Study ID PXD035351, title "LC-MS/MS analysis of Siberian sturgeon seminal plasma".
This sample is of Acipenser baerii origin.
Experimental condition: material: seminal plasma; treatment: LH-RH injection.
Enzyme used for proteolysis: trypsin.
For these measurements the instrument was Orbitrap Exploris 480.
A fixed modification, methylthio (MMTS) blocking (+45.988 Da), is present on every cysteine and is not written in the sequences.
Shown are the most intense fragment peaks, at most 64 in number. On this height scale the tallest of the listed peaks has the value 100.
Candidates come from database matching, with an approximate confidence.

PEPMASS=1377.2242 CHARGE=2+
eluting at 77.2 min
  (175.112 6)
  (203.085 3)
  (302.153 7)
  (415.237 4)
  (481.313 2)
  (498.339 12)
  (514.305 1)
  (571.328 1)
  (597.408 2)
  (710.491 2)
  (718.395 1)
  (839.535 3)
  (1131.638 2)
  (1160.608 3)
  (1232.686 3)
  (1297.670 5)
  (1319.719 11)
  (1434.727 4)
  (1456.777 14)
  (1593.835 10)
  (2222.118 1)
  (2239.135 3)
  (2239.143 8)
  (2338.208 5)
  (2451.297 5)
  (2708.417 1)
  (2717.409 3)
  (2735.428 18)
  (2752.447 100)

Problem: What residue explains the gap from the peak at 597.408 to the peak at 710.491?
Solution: The residue mass of leucine or isoleucine (L/I) is 113.084, which matches the gap of 113.083.

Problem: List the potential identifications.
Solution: AMVLVGFSQNLHHSTYEELVPLIR, 0.99

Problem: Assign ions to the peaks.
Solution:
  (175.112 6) ?
  (203.085 3) b2
  (302.153 7) b3
  (415.237 4) b4
  (481.313 2) y4-NH3
  (498.339 12) y4
  (514.305 1) b5
  (571.328 1) b6
  (597.408 2) y5
  (710.491 2) y6
  (718.395 1) b7
  (839.535 3) y7
  (1131.638 2) y9
  (1160.608 3) b11
  (1232.686 3) y10
  (1297.670 5) b12
  (1319.719 11) y11
  (1434.727 4) b13
  (1456.777 14) y12
  (1593.835 10) y13
  (2222.118 1) y19-H2O
  (2239.135 3) ?
  (2239.143 8) ?
  (2338.208 5) ?
  (2451.297 5) ?
  (2708.417 1) ?
  (2717.409 3) ?
  (2735.428 18) ?
  (2752.447 100) ?